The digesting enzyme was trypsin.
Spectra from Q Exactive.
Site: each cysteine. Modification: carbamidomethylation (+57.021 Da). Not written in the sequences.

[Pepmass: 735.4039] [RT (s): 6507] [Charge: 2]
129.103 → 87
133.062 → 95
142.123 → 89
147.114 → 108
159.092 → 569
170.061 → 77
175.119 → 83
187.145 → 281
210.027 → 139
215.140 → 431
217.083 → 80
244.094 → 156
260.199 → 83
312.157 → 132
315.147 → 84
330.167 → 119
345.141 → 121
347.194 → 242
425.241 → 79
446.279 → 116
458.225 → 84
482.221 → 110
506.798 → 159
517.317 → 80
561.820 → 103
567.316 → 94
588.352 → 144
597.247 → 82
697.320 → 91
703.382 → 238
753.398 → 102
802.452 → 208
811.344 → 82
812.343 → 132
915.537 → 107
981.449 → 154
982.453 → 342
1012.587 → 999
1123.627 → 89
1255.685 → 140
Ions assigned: y1+ +K = 147.114, y2+ +L = 260.199, y3+ +W = 446.279, y4+ +A = 517.317, y5+ +A = 588.352, y6+ +D = 703.382, y7+ +V = 802.452, y8+ +L = 915.537, y9+ +P = 1012.587, y9++ = 506.798, y11+ +DQ = 1255.685, b2+ +LT = 215.140, b3+ +D = 330.167, b4+ +Q = 458.225, y1-H2O+ = 129.103, y10-NH3+ = 1123.627, y10-H2O++ = 561.820, b3-H2O+ = 312.157, a2+ = 187.145, internal TD = 217.083, internal DQ = 244.094, internal TDQ = 345.141, internal PLVD = 425.241, internal PLVDAA = 567.316, W immonium = 159.092
Top candidate: LTDQPLVDAAWLK
Assignment confidence: 0.99
Not ruled out: n/a
Modifications: none; Elemental formula: C68H108N16O20; Monoisotopic mass: 1468.7926 Da; Precursor mass error: +0.5 ppm; Bonds covered: 11 of 12; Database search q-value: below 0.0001; Neutral mass: 1468.793 Da
Probable second peptide in the scan: GDWQGLDVDFCR (2+, m/z 734.32): y1+ = 175.119, y3+ = 482.221, y4+ = 597.247, y6+ = 811.344, y8+ = 981.449